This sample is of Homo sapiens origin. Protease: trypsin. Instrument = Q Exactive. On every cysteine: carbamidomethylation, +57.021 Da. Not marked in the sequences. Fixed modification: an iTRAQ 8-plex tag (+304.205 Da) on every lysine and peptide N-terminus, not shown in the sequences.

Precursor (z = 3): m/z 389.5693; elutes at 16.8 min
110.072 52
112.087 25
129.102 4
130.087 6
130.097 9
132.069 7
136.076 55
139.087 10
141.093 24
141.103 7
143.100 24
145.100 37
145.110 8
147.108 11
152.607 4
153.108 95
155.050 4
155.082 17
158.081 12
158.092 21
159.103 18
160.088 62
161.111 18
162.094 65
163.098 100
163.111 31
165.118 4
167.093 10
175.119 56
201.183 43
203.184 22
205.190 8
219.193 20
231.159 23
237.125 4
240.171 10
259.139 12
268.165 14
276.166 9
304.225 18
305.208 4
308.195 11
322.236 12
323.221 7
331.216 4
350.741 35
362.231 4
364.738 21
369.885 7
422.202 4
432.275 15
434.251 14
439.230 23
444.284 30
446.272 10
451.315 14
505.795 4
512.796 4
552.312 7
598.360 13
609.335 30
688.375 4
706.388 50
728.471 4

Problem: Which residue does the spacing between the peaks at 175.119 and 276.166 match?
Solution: Gap 101.047: threonine (T), residue mass 101.048.

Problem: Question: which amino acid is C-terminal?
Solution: Arginine (R)

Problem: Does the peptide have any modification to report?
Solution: No modifications to list.

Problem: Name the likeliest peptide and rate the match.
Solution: RPGIYTR 0.99

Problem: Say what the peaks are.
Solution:
175.119	y1
276.166	y2
439.230	y3
552.312	y4
609.335	y5
706.388	y6
231.159	b1^2+
308.195	b3^2+
728.471	b4
364.738	b4^2+
446.272	b5^2+
158.092	y1-NH3
259.139	y2-NH3
422.202	y3-NH3
688.375	y6-H2O
598.360	b3-NH3
268.165	int. PGI
112.087	imm. R-NH3
136.076	imm. Y